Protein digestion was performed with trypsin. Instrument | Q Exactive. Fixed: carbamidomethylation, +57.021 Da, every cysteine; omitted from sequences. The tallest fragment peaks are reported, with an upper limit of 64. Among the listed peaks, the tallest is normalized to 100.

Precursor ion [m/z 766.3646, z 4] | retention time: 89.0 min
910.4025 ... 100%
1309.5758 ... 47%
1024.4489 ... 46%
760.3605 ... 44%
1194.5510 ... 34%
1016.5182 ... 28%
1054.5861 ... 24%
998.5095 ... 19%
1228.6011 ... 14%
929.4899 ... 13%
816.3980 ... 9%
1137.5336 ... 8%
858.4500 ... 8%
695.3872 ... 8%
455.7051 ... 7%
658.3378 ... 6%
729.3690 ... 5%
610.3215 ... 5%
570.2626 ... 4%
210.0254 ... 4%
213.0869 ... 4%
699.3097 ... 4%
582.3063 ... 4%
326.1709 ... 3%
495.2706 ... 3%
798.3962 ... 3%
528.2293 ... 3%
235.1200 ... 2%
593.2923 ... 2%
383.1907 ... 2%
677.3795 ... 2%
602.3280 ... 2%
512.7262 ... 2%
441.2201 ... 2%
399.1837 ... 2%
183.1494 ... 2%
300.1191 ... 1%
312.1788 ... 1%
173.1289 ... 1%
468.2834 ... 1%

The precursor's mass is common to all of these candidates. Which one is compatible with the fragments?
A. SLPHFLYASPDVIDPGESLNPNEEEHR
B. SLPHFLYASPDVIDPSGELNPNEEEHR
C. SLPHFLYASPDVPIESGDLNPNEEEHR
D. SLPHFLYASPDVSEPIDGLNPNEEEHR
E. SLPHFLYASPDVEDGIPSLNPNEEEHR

The peptide is SLPHFLYASPDVSEPIDGLNPNEEEHR (D). Matches among the b and y ions: 15 for A, 15 for B, 16 for C, 18 for D and 15 for E.

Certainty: 99%
Labelled peaks:
312.1788,y_2 +HR
441.2201,y_3 +E
570.2626,y_4 +E
699.3097,y_5 +E
910.4025,y_7 +PN
455.7051,y_7^2
1024.4489,y_8 +N
512.7262,y_8^2
1137.5336,y_9 +L
1194.5510,y_10 +G
1309.5758,y_11 +D
760.3605,y_13^2 +PI
582.3063,b_5
695.3872,b_6 +L
858.4500,b_7 +Y
929.4899,b_8 +A
1016.5182,b_9 +S
1228.6011,b_11 +PD
677.3795,b_6-H2O
998.5095,b_9-H2O
173.1289,a_2
213.0869,PD internal
235.1200,PH internal
300.1191,SPD internal
326.1709,PID internal
383.1907,PIDG internal
495.2706,LPHF internal
528.2293,PDVSE internal
610.3215,PIDGLN internal
658.3378,PHFLY internal
729.3690,PHFLYA internal